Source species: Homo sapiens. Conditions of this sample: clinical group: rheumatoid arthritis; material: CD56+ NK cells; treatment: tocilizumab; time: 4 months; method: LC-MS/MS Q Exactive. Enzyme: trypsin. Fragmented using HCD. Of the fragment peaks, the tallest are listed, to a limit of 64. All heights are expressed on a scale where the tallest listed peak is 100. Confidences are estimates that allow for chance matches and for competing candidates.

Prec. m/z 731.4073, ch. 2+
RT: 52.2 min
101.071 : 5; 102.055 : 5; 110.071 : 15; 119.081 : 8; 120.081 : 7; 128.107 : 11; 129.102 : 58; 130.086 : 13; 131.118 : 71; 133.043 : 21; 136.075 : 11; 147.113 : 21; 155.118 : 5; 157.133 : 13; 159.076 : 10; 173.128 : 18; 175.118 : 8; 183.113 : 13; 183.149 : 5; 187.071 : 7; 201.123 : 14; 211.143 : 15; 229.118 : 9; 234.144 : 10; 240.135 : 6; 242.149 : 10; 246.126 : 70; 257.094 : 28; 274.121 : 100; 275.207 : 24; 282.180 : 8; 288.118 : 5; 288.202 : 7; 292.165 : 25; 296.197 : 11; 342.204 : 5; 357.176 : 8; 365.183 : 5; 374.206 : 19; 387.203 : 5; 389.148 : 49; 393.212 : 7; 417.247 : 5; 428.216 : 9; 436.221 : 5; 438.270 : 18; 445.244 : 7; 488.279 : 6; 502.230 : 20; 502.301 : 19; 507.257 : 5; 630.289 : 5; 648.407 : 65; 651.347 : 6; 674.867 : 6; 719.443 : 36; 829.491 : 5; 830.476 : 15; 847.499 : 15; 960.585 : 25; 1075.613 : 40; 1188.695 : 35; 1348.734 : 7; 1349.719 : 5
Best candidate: IC(cam)LDLQAPLYKK, probability 99%
Monoisotopic mass: 1460.8061 Da
Share of listed intensity explained: 72%
Neutral mass: 1460.800 Da
Fragment assignments:
147.113  y1
275.207  y2
438.270  y3
648.407  y5
719.443  y6
847.499  y7
960.585  y8
1075.613  y9
1188.695  y10
1348.734  y11
674.867  y11++
274.121  b2
387.203  b3
502.230  b4
129.102  y1-H2O
130.086  y1-NH3
830.476  y7-NH3
246.126  a2
183.149  internal-PL-CO
201.123  internal-LD-CO
211.143  internal-PL
229.118  internal-LD
242.149  internal-LQ
282.180  internal-APL
292.165  internal-YK
342.204  internal-LDL
357.176  internal-DLQ
374.206  internal-PLY
389.148  internal-C(cam)LD
428.216  internal-DLQA
445.244  internal-APLY
502.301  internal-PLYK
101.071  immonium Q
133.043  immonium C(cam)
136.075  immonium Y